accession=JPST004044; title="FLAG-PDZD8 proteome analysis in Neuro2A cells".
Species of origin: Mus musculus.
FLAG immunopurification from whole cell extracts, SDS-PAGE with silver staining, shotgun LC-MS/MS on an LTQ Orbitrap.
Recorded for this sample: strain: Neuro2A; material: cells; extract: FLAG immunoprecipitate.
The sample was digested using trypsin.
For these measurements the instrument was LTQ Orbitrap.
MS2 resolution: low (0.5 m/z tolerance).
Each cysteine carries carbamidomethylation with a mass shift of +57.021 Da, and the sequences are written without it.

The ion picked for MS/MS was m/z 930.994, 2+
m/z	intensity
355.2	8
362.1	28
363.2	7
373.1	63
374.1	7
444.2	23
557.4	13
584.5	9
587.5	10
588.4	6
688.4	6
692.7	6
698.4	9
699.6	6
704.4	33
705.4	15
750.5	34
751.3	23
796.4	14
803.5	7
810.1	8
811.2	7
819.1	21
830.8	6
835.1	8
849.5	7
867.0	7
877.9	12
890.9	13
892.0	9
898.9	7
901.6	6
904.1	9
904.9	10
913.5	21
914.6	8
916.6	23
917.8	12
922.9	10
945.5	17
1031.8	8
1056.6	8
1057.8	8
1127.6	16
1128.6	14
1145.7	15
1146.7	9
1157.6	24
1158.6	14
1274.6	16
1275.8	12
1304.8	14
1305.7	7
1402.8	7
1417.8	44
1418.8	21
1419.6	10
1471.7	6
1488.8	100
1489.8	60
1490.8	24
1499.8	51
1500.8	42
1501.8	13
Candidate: (-17.03)-QLHPKENDLVFLAPEK
Estimated confidence: 0.99
Modified residues: cyclisation to pyroglutamate on the N-terminus; Calculated mass: 1859.9781 Da; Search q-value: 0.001; Protein match: Probable helicase senataxin (Setx, A2AKX3); Location: 1783-1798; Residues whose order the peaks leave open: Q1-L2, P14-K16
Peak identities: y3-H2O+ = 355.2; b3+ = 362.1; b3+ iso1 = 363.2; y3+ = 373.1; y3+ iso1 = 374.1; y4+ = 444.2; y5+ = 557.4; b5+ = 587.5; a6+ = 688.4; b6-H2O+ = 698.4; y6+ = 704.4; y6+ iso1 = 705.4; y13++ = 750.5; y7+ = 803.5; y14-H2O++ = 810.1; y14++ = 819.1; y8+ = 916.6; y8+ iso1 = 917.8; b8+ = 945.5; y9+ = 1031.8; y10-H2O+ = 1127.6; y10-H2O+ iso1 = 1128.6; y10+ = 1145.7; y10+ iso1 = 1146.7; b10+ = 1157.6; b10+ iso1 = 1158.6; y11+ = 1274.6; y11+ iso1 = 1275.8; b11+ = 1304.8; b11+ iso1 = 1305.7; y12+ = 1402.8; b12+ = 1417.8; b12+ iso1 = 1418.8; b13-NH3+ = 1471.7; b13+ = 1488.8; b13+ iso1 = 1489.8; y13+ = 1499.8; y13+ iso1 = 1500.8